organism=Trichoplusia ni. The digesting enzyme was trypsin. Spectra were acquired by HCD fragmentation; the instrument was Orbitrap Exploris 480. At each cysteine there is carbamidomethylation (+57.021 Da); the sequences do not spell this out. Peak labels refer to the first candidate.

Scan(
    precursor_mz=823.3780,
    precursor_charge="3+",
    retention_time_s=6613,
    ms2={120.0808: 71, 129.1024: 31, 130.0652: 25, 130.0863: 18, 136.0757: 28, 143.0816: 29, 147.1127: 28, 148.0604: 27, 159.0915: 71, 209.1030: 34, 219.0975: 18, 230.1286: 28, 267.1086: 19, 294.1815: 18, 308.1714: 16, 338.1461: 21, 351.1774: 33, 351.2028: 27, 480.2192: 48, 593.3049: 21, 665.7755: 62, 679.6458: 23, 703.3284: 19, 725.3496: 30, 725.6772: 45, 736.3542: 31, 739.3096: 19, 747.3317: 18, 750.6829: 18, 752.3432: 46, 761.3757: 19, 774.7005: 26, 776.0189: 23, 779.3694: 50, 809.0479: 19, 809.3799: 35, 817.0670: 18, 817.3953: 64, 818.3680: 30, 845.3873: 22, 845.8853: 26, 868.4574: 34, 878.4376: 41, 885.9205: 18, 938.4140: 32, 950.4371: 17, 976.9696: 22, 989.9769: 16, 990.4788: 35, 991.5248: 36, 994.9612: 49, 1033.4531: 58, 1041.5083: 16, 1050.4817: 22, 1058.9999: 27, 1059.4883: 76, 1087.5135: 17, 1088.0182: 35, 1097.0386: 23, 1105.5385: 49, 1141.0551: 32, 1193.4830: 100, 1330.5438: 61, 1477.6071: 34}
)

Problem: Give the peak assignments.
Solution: 148.0604: y1+ +E, 219.0975: y2+ +A, 747.3317: y7+, 818.3680: y8+ +A, 1033.4531: y10+ +SQ, 1193.4830: y11+ +C, 1330.5438: y12+ +H, 665.7755: y12++, 1477.6071: y13+ +F, 739.3096: y13++, 845.3873: y15++ +VL, 938.4140: y17++ +AD, 994.9612: y18++ +L, 1059.4883: y19++ +E, 752.3432: y20+++ +H, 776.0189: y21+++ +A, 143.0816: b1+ +(carb)-V, 351.1774: b3+ +AH, 480.2192: b4+ +E, 593.3049: b5+ +L, 779.3694: b7+ +AD, 878.4376: b8+ +V, 991.5248: b9+ +L, 1050.4817: y19-H2O++, 1058.9999: b19-H2O++, 209.1030: AH internal, 267.1086: HE internal, 338.1461: AHE internal, 120.0808: imm F, 845.8853: y15++ iso1

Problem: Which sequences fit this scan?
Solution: (carb)-VAHELADVLFHCSQARADADAE [0.85]